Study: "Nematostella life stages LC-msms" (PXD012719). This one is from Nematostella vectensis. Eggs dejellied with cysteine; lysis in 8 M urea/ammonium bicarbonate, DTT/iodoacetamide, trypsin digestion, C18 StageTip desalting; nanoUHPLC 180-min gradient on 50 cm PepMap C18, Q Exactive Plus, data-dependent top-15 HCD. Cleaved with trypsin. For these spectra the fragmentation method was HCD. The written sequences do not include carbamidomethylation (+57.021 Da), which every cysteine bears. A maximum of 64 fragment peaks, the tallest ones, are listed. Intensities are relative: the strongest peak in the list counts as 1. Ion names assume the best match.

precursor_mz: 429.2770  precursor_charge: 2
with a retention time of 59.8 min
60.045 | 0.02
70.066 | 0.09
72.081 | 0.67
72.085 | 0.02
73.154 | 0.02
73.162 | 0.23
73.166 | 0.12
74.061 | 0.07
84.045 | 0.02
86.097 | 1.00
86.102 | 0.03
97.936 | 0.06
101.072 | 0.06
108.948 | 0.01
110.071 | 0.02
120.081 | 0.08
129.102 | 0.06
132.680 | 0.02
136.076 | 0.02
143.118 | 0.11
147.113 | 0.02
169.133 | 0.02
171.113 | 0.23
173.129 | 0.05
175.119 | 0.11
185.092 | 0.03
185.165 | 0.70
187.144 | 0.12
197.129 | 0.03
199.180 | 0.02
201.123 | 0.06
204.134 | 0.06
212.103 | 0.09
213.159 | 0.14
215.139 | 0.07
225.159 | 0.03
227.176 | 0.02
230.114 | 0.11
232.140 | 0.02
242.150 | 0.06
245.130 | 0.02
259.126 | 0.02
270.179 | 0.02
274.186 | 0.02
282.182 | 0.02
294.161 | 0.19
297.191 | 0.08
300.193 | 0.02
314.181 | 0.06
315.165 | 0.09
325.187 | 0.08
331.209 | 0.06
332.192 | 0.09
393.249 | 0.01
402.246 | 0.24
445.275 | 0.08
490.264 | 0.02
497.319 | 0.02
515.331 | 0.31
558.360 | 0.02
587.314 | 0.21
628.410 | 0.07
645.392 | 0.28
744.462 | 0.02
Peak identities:
m/z 147.113: y1
m/z 204.134: y2
m/z 332.192: y3
m/z 445.275: y4
m/z 558.360: y5
m/z 645.392: y6
m/z 744.462: y7
m/z 213.159: b2
m/z 300.193: b3
m/z 129.102: y1-H2O
m/z 314.181: y3-H2O
m/z 315.165: y3-NH3
m/z 282.182: b3-H2O
m/z 185.165: a2
m/z 173.129: internal SI-CO
m/z 199.180: internal II-CO
m/z 201.123: internal SI
m/z 227.176: internal II
m/z 242.150: internal IQ
m/z 60.045: imm S
m/z 72.081: imm V
m/z 84.045: imm Q-NH3
m/z 86.097: imm L/I
m/z 101.072: imm Q
Putative IDs:
1. LVSIIQGK [0.99]
Molecular formula: C39H72N10O11; Calculated mass: 856.5382 Da; Error: +1.4 ppm; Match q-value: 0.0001; Taxon: Nematostella vectensis; Precursor neutral mass: 856.539 Da; Order not fixed by the main ion series: none